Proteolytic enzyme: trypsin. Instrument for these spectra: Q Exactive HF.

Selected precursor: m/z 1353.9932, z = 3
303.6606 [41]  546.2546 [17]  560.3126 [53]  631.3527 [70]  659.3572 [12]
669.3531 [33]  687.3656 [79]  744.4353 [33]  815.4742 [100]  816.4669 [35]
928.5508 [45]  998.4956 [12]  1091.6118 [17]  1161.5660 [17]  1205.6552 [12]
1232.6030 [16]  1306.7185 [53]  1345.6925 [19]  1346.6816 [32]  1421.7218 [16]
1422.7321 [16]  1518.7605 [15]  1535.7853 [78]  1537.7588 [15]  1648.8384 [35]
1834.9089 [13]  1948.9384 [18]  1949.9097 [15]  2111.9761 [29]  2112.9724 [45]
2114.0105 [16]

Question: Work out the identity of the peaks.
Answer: 560.3126 y5 | 631.3527 y6 +A | 744.4353 y7 +L | 815.4742 y8 +A | 928.5508 y9 +I | 1091.6118 y10 +Y | 1205.6552 y11 +N | 1306.7185 y12 +T | 1421.7218 y13 +D | 1535.7853 y14 +N | 1648.8384 y15 +I | 687.3656 b6 | 998.4956 b9 +PDV | 1161.5660 b10 +Y | 1232.6030 b11 +A | 1345.6925 b12 +I | 1948.9384 b18 | 2111.9761 b19 +Y | 1518.7605 y14-NH3 | 669.3531 b6-H2O | 546.2546 int. PDVYA | 1422.7321 y13 isotope | 2112.9724 b19 isotope

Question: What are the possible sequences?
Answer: KQETSIPDVYAIGDC(cam)ATVYDNAINDTNYIALASNALR (prob. 0.99)

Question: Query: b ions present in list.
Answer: b6, b9, b10, b11, b12, b18 and b19.